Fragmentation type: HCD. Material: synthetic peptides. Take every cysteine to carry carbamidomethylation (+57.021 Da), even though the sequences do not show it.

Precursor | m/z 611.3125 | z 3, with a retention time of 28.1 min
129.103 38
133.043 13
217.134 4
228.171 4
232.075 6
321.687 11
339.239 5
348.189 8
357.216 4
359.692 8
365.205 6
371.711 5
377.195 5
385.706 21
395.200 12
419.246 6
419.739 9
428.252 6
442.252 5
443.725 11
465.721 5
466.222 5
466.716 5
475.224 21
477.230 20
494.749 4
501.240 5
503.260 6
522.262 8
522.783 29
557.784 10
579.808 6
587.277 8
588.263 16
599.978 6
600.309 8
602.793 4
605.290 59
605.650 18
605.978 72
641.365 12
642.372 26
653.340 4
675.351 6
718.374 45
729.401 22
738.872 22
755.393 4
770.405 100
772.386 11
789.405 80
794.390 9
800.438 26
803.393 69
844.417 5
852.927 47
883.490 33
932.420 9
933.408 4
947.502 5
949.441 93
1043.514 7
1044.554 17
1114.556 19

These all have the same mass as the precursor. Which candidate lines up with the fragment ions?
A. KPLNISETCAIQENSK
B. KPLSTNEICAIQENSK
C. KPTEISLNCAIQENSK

KPLSTNEICAIQENSK, option B. Ion matches (b and y): 15 for A, 18 for B and 14 for C.

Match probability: 99%
Ions assigned: 348.189 -> y3 +NSK, 477.230 -> y4 +E, 605.290 -> y5 +Q, 718.374 -> y6 +I, 359.692 -> y6^2, 789.405 -> y7 +A, 949.441 -> y8 +C, 475.224 -> y8^2, 339.239 -> b3 +KPL, 641.365 -> b6 +STN, 770.405 -> b7 +E, 385.706 -> b7^2, 883.490 -> b8 +I, 442.252 -> b8^2, 1043.514 -> b9 +C, 522.262 -> b9^2, 1114.556 -> b10 +A, 557.784 -> b10^2, 129.103 -> y1-H2O, 587.277 -> y5-H2O, 588.263 -> y5-NH3, 772.386 -> y7-NH3, 932.420 -> y8-NH3, 466.222 -> y8-H2O^2, 466.716 -> y8-NH3^2, 377.195 -> b7-NH3^2, 232.075 -> internal CA, 133.043 -> imm(C(cam))
Looks chimeric with: KVEGNFNPFASPQKNR (3+), giving 228.171 -> b2, 357.216 -> b3, 642.372 -> y5, 675.351 -> b6, 729.401 -> y6, 800.438 -> y7, 947.502 -> y8, 1044.554 -> y9